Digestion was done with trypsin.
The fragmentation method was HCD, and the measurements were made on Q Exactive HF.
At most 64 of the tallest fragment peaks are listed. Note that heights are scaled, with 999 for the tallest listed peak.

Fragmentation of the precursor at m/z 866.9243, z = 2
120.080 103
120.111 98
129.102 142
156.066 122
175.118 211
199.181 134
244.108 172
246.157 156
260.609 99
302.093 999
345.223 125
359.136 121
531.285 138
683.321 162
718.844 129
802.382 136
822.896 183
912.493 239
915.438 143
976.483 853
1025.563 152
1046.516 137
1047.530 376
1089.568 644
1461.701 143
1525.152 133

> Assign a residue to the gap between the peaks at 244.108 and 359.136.
The match is aspartate (D): gap 115.028, residue mass 115.027.

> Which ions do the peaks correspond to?
| m/z | ion |
|---|---|
| 175.118 | y1 +R |
| 246.157 | y2 +A |
| 345.223 | y3 +V |
| 531.285 | y5 +GE |
| 976.483 | y9 |
| 1089.568 | y10 +I |
| 244.108 | b2 +GW |
| 359.136 | b3 +D |
| 1025.563 | y10-CH4SO |

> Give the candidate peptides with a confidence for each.
GWDEGVIGM[+15.9949]QIGEVAR
Confidence: 0.90

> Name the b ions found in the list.
b2 and b3.